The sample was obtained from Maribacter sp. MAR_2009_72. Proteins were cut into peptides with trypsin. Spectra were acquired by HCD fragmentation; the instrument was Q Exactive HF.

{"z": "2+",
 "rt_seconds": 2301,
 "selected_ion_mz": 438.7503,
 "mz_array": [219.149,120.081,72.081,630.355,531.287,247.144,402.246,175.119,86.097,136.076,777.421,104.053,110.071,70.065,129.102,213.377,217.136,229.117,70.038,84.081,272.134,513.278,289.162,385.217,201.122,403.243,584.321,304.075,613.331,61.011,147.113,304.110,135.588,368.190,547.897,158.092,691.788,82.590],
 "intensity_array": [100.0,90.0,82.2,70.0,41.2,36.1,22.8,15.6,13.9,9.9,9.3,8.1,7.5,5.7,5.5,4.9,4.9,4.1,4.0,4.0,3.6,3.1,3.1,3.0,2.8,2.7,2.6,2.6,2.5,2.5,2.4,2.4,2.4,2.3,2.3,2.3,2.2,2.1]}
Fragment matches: a2 (219.15) | imm F (120.08) | imm V (72.08) | y5 (630.36) | y4 (531.29) | b2 (247.14) | y3 (402.25) | y1 (175.12) | imm L/I (86.10) | y6 (777.42) | internal VE (229.12) | y2-NH3 (272.13) | y4-H2O (513.28) | y2 (289.16) | y3-NH3 (385.22) | internal VE-CO (201.12) | y5-NH3 (613.33) | y1-NH3 (158.09)
Possible sequences:
* VFVELNR - 99%
PTMs: none
Mass error: -0.5 ppm
Intensity explained: 86%
Bonds covered: 6 of 6
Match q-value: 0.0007
Precursor neutral mass: 875.486 Da